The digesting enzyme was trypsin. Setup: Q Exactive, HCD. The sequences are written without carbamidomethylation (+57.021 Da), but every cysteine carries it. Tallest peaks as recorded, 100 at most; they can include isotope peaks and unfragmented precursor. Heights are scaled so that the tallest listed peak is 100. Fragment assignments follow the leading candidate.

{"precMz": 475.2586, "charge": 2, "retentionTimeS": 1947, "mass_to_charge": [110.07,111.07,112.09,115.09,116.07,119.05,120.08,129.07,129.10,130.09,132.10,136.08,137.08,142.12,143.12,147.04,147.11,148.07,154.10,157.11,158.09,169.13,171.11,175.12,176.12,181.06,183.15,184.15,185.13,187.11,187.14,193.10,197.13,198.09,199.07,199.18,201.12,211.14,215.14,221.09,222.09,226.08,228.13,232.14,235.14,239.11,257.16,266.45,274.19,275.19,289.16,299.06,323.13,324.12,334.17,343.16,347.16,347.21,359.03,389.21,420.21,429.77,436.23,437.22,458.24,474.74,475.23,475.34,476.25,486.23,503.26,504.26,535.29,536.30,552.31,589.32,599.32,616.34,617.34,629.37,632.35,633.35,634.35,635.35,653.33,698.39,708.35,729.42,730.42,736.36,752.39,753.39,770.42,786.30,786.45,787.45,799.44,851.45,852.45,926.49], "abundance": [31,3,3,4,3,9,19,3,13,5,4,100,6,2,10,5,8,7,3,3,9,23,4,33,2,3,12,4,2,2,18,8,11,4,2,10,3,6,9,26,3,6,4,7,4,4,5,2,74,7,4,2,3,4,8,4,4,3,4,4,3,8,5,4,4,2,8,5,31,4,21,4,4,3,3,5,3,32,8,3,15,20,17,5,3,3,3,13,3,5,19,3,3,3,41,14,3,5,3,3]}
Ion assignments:
ion	m/z
immonium R-NH3	112.09
immonium Y	136.08
immonium Y isotope	137.08
int. GL-CO	143.12
y1-H2O	157.11
y1-NH3	158.09
int. GL	171.11
y1	175.12
y1 isotope	176.12
a2	193.10
b2	221.09
int. LN	228.13
y2-NH3	257.16
y2	274.19
y2 isotope	275.19
b3	334.17
int. LND	343.16
y3	389.21
y4-NH3	486.23
y4	503.26
y4 isotope	504.26
y5	616.34
y5 isotope	617.34
y6	729.42
y6 isotope	730.42
y7	786.45
y7 isotope	787.45
Assignment: YGLLNDVR, probability 0.99
Theoretical neutral mass: 948.5029 Da
Precursor error: -0.2 ppm
Explained intensity: 48%
Backbone bonds with an ion: 7 of 7
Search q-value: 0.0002
Observed mass: 948.503 Da